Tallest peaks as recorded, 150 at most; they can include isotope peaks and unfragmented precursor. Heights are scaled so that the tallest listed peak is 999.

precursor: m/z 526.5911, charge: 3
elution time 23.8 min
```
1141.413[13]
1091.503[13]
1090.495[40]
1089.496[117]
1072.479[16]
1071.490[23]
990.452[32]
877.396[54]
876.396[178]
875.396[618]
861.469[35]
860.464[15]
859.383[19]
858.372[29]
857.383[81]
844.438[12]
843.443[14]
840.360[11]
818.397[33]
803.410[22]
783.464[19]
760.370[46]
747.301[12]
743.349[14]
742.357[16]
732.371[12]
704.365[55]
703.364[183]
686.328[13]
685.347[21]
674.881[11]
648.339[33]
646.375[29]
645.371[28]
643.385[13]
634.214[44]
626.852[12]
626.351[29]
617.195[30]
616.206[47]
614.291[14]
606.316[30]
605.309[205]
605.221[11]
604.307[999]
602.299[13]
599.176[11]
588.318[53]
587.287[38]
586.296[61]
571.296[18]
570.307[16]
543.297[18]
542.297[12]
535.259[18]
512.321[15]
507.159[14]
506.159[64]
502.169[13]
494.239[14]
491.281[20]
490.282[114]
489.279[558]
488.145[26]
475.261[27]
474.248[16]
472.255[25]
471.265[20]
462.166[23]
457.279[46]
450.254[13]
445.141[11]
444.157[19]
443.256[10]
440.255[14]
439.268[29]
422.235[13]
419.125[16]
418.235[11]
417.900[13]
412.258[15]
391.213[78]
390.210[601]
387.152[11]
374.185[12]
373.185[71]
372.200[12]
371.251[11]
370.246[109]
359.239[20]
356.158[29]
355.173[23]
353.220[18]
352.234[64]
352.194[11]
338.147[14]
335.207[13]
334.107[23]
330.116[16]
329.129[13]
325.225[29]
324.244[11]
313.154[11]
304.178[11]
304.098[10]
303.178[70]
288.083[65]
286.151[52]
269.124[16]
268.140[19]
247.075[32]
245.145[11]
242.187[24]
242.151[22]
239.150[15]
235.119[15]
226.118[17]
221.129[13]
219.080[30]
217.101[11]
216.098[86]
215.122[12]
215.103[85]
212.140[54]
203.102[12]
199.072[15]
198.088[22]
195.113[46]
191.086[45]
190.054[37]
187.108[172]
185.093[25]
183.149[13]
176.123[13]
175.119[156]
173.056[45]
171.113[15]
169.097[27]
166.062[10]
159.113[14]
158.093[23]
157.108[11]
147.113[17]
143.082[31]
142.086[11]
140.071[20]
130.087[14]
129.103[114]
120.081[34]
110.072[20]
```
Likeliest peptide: KIQSMDGDVDVSQR
P(correct): 99%
Mods: none
Mass error: -0.0 ppm
Matched intensity: 74%
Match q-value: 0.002
Cleavage: one end was not made by the enzyme
Stretches of unproven order: K1-I2, D6-G7
Annotated peaks: 175.119: y1 | 303.178: y2 | 390.210: y3 | 489.279: y4 | 245.145: y4(2+) | 604.307: y5 | 352.194: y6(2+) | 818.397: y7 | 990.452: y9 | 242.187: b2 | 370.246: b3 | 457.279: b4 | 588.318: b5 | 760.370: b7 | 875.396: b8 | 1089.496: b10 | 157.108: y1-H2O | 158.093: y1-NH3 | 286.151: y2-NH3 | 372.200: y3-H2O | 373.185: y3-NH3 | 471.265: y4-H2O | 472.255: y4-NH3 | 586.296: y5-H2O | 352.234: b3-H2O | 353.220: b3-NH3 | 439.268: b4-H2O | 440.255: b4-NH3 | 570.307: b5-H2O | 571.296: b5-NH3 | 742.357: b7-H2O | 857.383: b8-H2O | 858.372: b8-NH3 | 1071.490: b10-H2O | 732.371: a7 | 159.113: int. VS-CO | 169.097: int. VS-H2O | 173.056: int. DG | 187.108: int. VS | 191.086: int. SM-CO | 198.088: int. QS-H2O | 215.103: int. DV | 216.098: int. QS | 219.080: int. SM | 242.151: int. IQ | 247.075: int. MD | 288.083: int. DGD | 304.098: int. MDG | 334.107: int. SMD | 387.152: int. DGDV | 419.125: int. MDGD | 462.166: int. QSMD | 176.123: y1 isotope | 217.101: int. QS isotope | 371.251: b3 isotope | 374.185: y3-NH3 isotope | 391.213: y3 isotope | 490.282: y4 isotope | 491.281: y4 2nd isotope | 605.309: y5 isotope | 606.316: y5 2nd isotope | 859.383: b8-NH3 isotope | 876.396: b8 isotope | 877.396: b8 2nd isotope | 1090.495: b10 isotope | 1091.503: b10 2nd isotope

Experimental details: The biological material was derived from Fusarium graminearum. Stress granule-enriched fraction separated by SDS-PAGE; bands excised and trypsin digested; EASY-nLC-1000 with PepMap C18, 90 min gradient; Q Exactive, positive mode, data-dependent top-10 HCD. Recorded for this sample: extract: stress granule-enriched fraction. Enzymatic digestion was performed using trypsin. MS used: Q Exactive.